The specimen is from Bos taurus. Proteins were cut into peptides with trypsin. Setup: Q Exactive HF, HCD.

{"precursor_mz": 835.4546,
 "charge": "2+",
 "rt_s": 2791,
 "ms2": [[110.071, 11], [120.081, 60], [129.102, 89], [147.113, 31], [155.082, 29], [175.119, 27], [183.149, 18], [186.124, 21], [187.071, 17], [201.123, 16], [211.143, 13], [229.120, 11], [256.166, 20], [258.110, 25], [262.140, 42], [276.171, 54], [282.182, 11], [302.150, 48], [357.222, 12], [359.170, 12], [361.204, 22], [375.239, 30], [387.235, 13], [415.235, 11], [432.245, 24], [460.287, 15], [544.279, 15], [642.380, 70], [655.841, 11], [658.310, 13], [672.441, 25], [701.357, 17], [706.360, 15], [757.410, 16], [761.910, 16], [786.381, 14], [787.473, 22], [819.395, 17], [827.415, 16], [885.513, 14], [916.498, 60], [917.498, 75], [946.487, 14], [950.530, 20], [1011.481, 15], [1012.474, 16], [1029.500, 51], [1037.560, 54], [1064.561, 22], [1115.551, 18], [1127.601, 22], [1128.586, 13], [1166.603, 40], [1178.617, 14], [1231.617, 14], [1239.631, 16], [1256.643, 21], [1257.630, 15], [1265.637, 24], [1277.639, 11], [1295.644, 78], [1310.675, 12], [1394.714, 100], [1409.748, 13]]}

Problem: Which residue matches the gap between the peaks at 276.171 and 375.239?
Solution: gap=99.068; residue=valine (V); residue mass=99.068

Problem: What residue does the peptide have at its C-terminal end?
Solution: Arginine (R).

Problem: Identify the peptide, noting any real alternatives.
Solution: {"FKVEESYDLVATLR": "90%"}

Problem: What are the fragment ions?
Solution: immonium F (120.081), y1 (175.119), b2 (276.171), b3 (375.239), y4 (460.287), y6 (672.441), y13^2 (761.910), y7 (787.473), y8 (950.530), y9 (1037.560), y10 (1166.603), y11-18 (1277.639), y11 (1295.644), y12 (1394.714)